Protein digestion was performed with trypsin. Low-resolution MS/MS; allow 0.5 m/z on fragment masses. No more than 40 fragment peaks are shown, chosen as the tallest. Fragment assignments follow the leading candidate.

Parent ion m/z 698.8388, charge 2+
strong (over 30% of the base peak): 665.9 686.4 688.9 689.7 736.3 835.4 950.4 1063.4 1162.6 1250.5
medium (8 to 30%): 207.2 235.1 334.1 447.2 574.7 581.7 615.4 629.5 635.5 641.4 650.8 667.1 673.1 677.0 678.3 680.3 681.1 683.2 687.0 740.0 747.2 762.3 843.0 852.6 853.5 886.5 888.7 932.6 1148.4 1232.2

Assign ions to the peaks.
y5 = 635.5, y7 +EA = 835.4, y8 +D = 950.4, y9 +L = 1063.4, y10 +V = 1162.6, y10^2 = 581.7, b2 +SF = 235.1, b3 +V = 334.1, b4 +L = 447.2, b7 +DEA = 762.3, b11 = 1250.5, a2 = 207.2, p-18^2 = 689.7

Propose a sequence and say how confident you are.
SFVLDEADEMLK [0.99]

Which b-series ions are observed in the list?
b2, b3, b4, b7 and b11.

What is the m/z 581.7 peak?
Peak m/z 581.7 -> y10^2: the last 10 residues (VLDEADEMLK), charge 2+.

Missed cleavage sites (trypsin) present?
It has none.